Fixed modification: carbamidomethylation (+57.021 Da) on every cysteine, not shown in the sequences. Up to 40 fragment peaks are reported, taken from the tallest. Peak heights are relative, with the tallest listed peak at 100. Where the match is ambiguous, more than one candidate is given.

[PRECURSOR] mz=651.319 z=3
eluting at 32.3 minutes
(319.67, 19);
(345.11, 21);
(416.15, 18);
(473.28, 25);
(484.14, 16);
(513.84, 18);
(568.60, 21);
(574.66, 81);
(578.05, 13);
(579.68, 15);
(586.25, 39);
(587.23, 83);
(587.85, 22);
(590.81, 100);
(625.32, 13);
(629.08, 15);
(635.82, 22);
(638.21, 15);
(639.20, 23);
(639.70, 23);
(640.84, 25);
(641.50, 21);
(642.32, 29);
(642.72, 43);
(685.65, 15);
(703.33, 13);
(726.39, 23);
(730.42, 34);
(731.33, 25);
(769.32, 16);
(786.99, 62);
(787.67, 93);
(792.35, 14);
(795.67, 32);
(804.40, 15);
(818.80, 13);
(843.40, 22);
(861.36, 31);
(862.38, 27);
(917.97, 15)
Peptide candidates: {"GMKPGMSWM(ox)SIGSLGAPTK": "40%", "GMKPGM(ox)SWMSIGSLGAPTK": "25%", "GM(ox)KPGMSWMSIGSLGAPTK": "15%", "anything else": "20%"}
The peaks do not settle the modification site.
Protein: PRIT domain-containing protein (A0AAU7BBB6)
Ions assigned (best match):
345.11 y3
416.15 y4
473.28 y5
586.25 y6
730.42 y8
804.40 b16(2+)
818.80 y16(2+)
843.40 y9

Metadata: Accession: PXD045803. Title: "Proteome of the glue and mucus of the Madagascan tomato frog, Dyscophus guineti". Taxon: Dyscophus guineti. The sample: time: adult. Protease for the digest: trypsin. Instrument for these spectra: Q Exactive. Low-resolution MS/MS; allow 0.5 m/z on fragment masses.